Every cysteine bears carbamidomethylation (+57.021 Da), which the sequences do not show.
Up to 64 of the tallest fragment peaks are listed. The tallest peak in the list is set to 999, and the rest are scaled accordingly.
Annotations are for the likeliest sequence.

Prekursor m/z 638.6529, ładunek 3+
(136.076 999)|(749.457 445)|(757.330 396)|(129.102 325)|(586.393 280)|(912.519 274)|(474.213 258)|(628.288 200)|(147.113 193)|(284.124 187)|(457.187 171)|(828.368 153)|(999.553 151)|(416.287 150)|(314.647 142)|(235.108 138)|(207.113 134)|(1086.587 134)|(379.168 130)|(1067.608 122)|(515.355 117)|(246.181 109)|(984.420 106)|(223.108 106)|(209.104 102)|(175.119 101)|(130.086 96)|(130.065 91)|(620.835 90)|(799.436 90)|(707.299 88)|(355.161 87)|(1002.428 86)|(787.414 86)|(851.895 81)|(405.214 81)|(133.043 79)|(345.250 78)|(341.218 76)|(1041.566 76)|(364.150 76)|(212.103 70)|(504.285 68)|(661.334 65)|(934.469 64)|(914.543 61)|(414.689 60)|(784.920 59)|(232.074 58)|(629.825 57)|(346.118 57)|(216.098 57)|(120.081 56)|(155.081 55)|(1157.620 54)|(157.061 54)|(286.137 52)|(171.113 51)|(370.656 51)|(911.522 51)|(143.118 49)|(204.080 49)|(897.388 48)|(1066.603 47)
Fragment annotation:
y1-18 129.102
y1-17 130.086
immonium C(cam) 133.043
immonium Y 136.076
int AV-28 143.118
y1 147.113
int PG 155.081
int AV 171.113
int CA-28 204.080
int YA-28 207.113
int NP 212.103
int CA 232.074
int YA 235.108
y2 246.181
int PGE 284.124
b5(2+) 286.137
b6(2+) 314.647
int AVAV 341.218
y3 345.250
int CAN 346.118
int PGEA 355.161
b7-17(2+) 370.656
b7(2+) 379.168
int YAVA 405.214
b8(2+) 414.689
y4 416.287
b4-17 457.187
b4 474.213
y5 515.355
y6 586.393
b6 628.288
y7 749.457
b7 757.330
b8 828.368
b9-18 897.388
y8 912.519
b10-18 984.420
y9 999.553
b10 1002.428
y10 1086.587
y11 1157.620
What it could be: {"KCANPGEASSYYAVAVVK": "99%"}
Mods: only the fixed ones | Elemental formula: C84H132N22O27S | Theoretical neutral mass: 1912.9353 Da | Precursor mass error: +0.8 ppm | Intensity explained: 79% | Protein: Serotransferrin (C3TVB1) | Taxon: Dicentrarchus labrax | Neutral mass: 1912.937 Da | Termini: one end was not made by the enzyme

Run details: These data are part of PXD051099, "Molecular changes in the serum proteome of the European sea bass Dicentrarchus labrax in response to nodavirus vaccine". This sample is of Dicentrarchus labrax origin. Sample conditions: material: blood serum. The digest was prepared with trypsin. Which instrument? Orbitrap Exploris 480.